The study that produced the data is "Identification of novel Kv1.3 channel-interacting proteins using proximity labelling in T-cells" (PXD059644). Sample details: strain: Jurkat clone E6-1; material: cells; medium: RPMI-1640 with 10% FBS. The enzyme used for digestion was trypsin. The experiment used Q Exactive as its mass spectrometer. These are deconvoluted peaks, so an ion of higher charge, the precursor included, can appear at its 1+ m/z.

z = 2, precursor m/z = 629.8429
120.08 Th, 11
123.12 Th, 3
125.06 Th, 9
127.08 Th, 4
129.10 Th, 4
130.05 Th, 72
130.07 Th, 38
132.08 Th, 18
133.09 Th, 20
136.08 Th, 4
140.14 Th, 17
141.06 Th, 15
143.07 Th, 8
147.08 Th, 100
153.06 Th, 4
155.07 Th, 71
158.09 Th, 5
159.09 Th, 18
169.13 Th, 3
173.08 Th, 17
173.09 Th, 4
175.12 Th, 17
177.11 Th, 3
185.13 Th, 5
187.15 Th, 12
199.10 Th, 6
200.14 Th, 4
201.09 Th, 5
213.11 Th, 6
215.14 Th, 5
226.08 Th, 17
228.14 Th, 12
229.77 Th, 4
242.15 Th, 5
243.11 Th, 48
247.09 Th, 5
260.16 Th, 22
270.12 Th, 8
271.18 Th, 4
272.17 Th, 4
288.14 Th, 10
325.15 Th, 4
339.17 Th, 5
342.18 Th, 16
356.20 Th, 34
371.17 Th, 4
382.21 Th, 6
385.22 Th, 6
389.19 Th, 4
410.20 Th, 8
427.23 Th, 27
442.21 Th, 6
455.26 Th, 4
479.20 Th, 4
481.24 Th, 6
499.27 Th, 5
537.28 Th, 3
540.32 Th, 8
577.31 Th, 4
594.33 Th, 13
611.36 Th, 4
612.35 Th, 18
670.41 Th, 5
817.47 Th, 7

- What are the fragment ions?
  147.08: y1, 260.16: y2, 243.11: b2, 356.20: b3, 427.23: b4, 540.32: b5, 611.36: b6, 130.05: y1-NH3, 242.15: y2-H2O, 226.08: b2-NH3, 339.17: b3-NH3, 410.20: b4-NH3, 594.33: b6-NH3, 173.09: internal AT, 185.13: internal LA, 187.15: internal TI-CO, 215.14: internal TI, 270.12: internal TW-H2O, 288.14: internal TW, 371.17: internal TWT-H2O, 389.19: internal TWT, 159.09: immonium W

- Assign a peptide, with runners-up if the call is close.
  NQLALATWTIQ (almost certain, 99%)

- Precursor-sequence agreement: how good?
  We calculate m/z 629.8431, so the error is -0.4 ppm.